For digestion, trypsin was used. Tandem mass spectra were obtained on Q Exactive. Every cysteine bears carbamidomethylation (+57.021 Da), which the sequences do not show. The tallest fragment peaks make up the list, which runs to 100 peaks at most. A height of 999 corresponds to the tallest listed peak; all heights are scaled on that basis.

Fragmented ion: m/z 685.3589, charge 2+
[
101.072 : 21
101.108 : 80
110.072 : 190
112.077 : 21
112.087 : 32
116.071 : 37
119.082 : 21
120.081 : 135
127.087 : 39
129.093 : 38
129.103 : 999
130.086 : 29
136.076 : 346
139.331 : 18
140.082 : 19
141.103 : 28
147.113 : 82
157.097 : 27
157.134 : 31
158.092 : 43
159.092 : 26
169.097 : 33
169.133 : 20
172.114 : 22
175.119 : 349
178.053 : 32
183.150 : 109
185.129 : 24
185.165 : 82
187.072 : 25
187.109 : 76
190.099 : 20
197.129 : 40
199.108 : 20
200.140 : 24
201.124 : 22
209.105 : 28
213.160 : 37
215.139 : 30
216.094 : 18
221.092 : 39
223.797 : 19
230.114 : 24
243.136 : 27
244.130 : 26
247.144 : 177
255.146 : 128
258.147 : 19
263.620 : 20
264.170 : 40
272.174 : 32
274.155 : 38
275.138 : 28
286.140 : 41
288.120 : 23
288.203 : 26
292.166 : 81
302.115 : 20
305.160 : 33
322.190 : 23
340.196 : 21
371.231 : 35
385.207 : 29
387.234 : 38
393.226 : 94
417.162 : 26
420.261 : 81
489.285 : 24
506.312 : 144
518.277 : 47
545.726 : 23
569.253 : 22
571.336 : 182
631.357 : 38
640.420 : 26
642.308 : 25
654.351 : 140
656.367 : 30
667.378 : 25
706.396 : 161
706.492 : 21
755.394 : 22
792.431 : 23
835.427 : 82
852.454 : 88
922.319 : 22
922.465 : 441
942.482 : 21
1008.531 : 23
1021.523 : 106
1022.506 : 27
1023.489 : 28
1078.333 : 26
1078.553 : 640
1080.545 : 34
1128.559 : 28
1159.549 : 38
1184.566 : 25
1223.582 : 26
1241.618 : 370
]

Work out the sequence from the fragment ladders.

Converting the precursor at m/z 685.3589 (2+) to neutral mass gives 1368.703 Da.

Reading from the C-terminal end, the y series starts at water plus a proton (19.018):
y1 175.119: +156.101 = R
y2 322.190: +147.071 = F
y3 393.226: +71.036 = A
y4 506.312: +113.086 = L/I
y6 706.396: +200.084 = a gap, perhaps A + E
y7 835.427: +129.031 = E
y8 922.465: +87.038 = S
y9 1021.523: +99.058 = V
y10 1078.553: +57.030 = G
y11 1241.618: +163.065 = Y
End of the y ladder to MH+: 128.09 = K

The steps fix KYGVSE(200.084 Da)LAFR, where a mass stands for residues that they leave open. Mass does not tell L from I, so L stands for either.

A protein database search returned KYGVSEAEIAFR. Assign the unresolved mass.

AE accounts for the 200.084 gap (calc. 200.080).
The whole peptide comes to 1368.704 Da, against 1368.703 measured.

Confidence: very high, 99%
Annotation:
- y1, 175.119
- y2, 322.190
- y3, 393.226
- y4, 506.312
- y6, 706.396
- y7, 835.427
- y8, 922.465
- y9, 1021.523
- y10, 1078.553
- y11, 1241.618
- b2, 292.166
- y1-NH3, 158.092
- y2-NH3, 305.160
- y4-NH3, 489.285
- b2-H2O, 274.155
- b2-NH3, 275.138
- a1, 101.108
- a2, 264.170
- int GV-CO, 129.103
- int GV, 157.097
- int IA-CO, 157.134
- int VS-H2O, 169.097
- int IA, 185.129
- int VS, 187.109
- int EI-CO, 215.139
- int YG, 221.092
- int EI, 243.136
- int GVS, 244.130
- int SEA, 288.120
- int AEIA, 385.207
- int SEAE, 417.162
- imm(R-NH3), 112.087
- imm(F), 120.081
- imm(Y), 136.076